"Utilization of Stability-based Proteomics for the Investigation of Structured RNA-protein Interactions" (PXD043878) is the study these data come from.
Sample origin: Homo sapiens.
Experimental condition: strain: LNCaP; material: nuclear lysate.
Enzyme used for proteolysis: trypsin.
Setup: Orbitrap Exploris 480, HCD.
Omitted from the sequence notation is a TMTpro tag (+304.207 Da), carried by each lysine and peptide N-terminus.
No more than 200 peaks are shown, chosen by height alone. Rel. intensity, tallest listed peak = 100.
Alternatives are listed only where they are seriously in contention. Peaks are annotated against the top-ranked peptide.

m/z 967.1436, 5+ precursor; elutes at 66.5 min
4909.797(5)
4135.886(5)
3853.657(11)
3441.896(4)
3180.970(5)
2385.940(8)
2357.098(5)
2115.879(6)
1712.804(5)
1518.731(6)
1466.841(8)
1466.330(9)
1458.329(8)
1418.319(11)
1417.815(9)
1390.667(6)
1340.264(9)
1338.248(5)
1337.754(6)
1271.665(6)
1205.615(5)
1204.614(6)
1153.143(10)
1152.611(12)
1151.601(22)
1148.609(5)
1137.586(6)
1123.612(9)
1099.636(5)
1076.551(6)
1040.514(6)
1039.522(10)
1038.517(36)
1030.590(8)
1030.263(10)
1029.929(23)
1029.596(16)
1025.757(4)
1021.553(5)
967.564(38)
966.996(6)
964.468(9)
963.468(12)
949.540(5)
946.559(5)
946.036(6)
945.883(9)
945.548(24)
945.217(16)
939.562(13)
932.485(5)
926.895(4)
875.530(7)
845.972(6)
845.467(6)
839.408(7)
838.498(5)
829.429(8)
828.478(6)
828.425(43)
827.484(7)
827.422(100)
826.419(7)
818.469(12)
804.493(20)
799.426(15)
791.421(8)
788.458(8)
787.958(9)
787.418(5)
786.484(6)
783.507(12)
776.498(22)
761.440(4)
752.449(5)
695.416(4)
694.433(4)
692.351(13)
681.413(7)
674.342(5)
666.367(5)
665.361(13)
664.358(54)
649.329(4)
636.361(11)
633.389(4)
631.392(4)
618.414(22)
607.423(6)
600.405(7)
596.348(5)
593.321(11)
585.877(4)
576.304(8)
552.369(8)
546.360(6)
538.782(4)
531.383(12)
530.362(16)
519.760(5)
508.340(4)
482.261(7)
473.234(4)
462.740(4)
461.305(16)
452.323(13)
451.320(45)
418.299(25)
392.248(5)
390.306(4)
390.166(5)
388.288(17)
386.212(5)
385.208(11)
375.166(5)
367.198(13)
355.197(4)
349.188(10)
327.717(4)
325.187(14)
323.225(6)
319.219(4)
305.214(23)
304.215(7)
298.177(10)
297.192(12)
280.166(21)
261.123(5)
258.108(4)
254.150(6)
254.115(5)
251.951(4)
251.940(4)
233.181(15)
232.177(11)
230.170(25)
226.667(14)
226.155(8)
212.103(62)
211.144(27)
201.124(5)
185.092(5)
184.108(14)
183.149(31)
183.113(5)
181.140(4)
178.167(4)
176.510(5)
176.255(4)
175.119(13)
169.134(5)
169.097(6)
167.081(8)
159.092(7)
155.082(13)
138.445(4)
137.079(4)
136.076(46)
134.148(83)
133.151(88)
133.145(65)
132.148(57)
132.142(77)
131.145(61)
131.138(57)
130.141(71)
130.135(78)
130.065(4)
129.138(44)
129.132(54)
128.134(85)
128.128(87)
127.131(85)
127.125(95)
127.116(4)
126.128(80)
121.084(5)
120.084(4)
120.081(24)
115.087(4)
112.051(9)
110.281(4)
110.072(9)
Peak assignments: 451.320 = y1 | 552.369 = y2 | 681.413 = y3 | 828.478 = y4 | 695.416 = y6^2+ | 787.958 = y8^2+ | 845.467 = y9^2+ | 945.217 = y17^3+ | 1029.596 = y20^3+ | 1099.636 = y22^3+ | 392.248 = b1 | 593.321 = b4 | 664.358 = b5 | 827.422 = b6 | 1038.517 = b8 | 1151.601 = b9 | 1458.329 = y18-17^2+ | 636.361 = a5 | 799.426 = a6 | 1123.612 = a9 | 254.150 = int(PGV) | 280.166 = int(PLS-18) | 298.177 = int(PLS) | 325.187 = int(PNI) | 375.166 = int(YPN) | 385.208 = int(PLSS) | 482.261 = int(PLSSP) | 776.498 = int(KPVF) | 783.507 = int(PGVPK) | 120.081 = imm F | 136.076 = imm Y | 305.214 = tag ion | 126.128 = tag reporter | 127.125 = tag reporter | 127.131 = tag reporter | 128.128 = tag reporter | 128.134 = tag reporter | 129.132 = tag reporter | 129.138 = tag reporter | 130.135 = tag reporter | 130.141 = tag reporter | 131.138 = tag reporter | 131.145 = tag reporter | 132.142 = tag reporter | 132.148 = tag reporter | 133.145 = tag reporter | 133.151 = tag reporter | 134.148 = tag reporter | 121.084 = imm F M+1 | 137.079 = imm Y M+1 | 386.212 = int(PLSS) M+1 | 452.323 = y1 M+1 | 665.361 = b5 M+1 | 666.367 = b5 M+2 | 788.458 = y8^2+ M+1 | 828.425 = b6 M+1 | 829.429 = b6 M+2 | 845.972 = y9^2+ M+1 | 945.548 = y17^3+ M+1 | 945.883 = y17^3+ M+2 | 1029.929 = y20^3+ M+1 | 1030.263 = y20^3+ M+2 | 1030.590 = y20^3+ M+3 | 1039.522 = b8 M+1 | 1152.611 = b9 M+1
Best candidate: SSGGAYPNIPLSSPLPGVPKPVFATVDGQEKFETK
Probability correct: 0.90
PTMs: only the fixed ones; Chemical formula: C197[13C]28H356N44[15N]8O63; Calculated monoisotopic mass: 4830.6954 Da; Mass error: -2.8 ppm; Matched intensity: 66%; Bond coverage: 16 of 34; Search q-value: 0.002; Source protein: Mitochondrial-processing peptidase subunit alpha (PMPCA, Q10713); Neutral mass: 4830.682 Da; Stretches of unproven order: S2-G4, P7-N8, P10-S13, P14-L15, P16-V18, P19-V26, G28-Q29, E30-K31